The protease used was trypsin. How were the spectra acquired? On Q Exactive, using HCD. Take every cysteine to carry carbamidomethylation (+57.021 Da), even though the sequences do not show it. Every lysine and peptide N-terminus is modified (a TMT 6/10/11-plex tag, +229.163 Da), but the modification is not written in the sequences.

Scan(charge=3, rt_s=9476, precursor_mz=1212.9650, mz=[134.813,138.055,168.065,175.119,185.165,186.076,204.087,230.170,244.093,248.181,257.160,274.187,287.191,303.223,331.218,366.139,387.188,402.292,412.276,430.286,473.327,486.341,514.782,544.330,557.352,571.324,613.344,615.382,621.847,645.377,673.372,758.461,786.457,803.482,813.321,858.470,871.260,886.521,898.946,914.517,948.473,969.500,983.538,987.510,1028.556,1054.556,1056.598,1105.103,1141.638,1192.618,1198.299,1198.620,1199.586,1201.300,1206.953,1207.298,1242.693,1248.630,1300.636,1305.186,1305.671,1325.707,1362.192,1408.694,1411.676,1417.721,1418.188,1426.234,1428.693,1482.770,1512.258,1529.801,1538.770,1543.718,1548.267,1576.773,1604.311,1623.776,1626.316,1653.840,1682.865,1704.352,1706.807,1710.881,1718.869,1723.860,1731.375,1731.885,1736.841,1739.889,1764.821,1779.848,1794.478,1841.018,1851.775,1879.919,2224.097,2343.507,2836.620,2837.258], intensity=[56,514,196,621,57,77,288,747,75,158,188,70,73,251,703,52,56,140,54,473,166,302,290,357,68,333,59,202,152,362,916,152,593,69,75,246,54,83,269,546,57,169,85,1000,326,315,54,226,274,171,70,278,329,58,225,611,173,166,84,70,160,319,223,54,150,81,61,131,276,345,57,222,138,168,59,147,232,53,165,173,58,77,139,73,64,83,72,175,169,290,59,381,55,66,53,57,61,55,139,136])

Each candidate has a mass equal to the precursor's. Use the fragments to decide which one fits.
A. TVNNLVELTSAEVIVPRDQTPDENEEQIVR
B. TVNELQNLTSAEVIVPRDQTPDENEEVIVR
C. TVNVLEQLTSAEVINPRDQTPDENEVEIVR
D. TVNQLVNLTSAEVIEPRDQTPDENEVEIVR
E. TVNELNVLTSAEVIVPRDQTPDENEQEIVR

Option B, TVNELQNLTSAEVIVPRDQTPDENEEVIVR. How many b and y ions does each candidate match? 8 for A, 34 for B, 19 for C, 19 for D and 12 for E.

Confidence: 99%
Matched peaks: 175.119 is y1 | 274.187 is y2 | 486.341 is y4 | 615.382 is y5 | 858.470 is y7 | 987.510 is y8 | 1199.586 is y10 | 1300.636 is y11 | 1428.693 is y12 | 1543.718 is y13 | 898.946 is y15++ | 948.473 is y16++ | 1054.556 is y18++ | 1248.630 is y22++ | 1305.186 is y23++ | 1362.192 is y24++ | 1426.234 is y25++ | 1482.770 is y26++ | 1604.311 is y28++ | 1653.840 is y29++ | 331.218 is b1 | 430.286 is b2 | 544.330 is b3 | 673.372 is b4 | 786.457 is b5 | 914.517 is b6 | 1028.556 is b7 | 1141.638 is b8 | 1242.693 is b9 | 1529.801 is b12 | 1841.018 is b15 | 1105.103 is b18++ | 1325.707 is b22++ | 1731.885 is b29++ | 257.160 is y2-NH3 | 969.500 is y8-H2O | 1411.676 is y12-NH3 | 1779.848 is y15-NH3 | 1417.721 is y25-NH3++ | 1538.770 is y27-NH3++ | 412.276 is b2-H2O | 303.223 is a1 | 402.292 is a2 | 645.377 is a4 | 758.461 is a5 | 886.521 is a6 | 1206.953 is parent-H2O+++ | 1207.298 is parent-NH3+++ | 244.093 is internal NE | 387.188 is internal SAEV | 230.170 is cleaved tag